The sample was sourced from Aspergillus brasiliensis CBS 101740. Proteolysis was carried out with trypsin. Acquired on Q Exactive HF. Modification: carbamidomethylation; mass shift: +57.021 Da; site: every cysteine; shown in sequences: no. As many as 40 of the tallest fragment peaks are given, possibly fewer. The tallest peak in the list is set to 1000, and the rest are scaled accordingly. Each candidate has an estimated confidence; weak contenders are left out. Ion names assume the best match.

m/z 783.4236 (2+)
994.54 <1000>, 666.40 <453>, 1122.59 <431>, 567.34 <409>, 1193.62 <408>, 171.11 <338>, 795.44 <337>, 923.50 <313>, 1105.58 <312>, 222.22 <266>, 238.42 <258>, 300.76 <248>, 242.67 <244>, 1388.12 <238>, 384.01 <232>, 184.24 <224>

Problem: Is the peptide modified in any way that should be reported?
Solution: No.

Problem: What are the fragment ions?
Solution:
171.11	b2
567.34	y5
666.40	y6
795.44	y7
923.50	y8
994.54	y9
1105.58	y10-NH3
1122.59	y10
1193.62	y11

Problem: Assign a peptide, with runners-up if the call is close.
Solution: VATTAQAQEVHAAIR [99%]

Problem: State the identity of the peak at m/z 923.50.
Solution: m/z 923.50 represents y8, namely the last 8 residues (QEVHAAIR), charge 1+.

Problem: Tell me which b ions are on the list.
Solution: b2.

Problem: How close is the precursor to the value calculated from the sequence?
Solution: Computed m/z 783.4234, giving +0.3 ppm error.